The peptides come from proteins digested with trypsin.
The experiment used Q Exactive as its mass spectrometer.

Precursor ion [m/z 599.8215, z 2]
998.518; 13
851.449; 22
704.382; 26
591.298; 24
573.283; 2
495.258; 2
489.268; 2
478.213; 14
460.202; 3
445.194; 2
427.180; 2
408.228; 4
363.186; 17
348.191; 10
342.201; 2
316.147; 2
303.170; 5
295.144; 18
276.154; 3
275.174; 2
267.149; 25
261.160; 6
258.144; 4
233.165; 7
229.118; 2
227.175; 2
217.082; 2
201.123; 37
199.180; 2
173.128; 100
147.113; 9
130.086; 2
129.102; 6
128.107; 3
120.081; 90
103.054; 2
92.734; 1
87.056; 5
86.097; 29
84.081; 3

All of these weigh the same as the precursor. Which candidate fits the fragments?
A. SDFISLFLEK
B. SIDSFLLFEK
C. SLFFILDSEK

C

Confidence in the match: confident
Peak labels: 147.113 is y1; 276.154 is y2; 363.186 is y3; 478.213 is y4; 591.298 is y5; 704.382 is y6; 851.449 is y7; 998.518 is y8; 201.123 is b2; 348.191 is b3; 495.258 is b4; 129.102 is y1-H2O; 130.086 is y1-NH3; 258.144 is y2-H2O; 460.202 is y4-H2O; 573.283 is y5-H2O; 173.128 is a2; 199.180 is internal IL-CO; 217.082 is internal SE; 227.175 is internal IL; 229.118 is internal LD; 233.165 is internal LF-CO; 261.160 is internal LF; 267.149 is internal FF-CO; 295.144 is internal FF; 316.147 is internal LDS; 342.201 is internal ILD; 408.228 is internal LFF; 445.194 is internal LDSE; 489.268 is internal FILD; 84.081 is Imm-K-NH3; 86.097 is Imm-L/I; 120.081 is Imm-F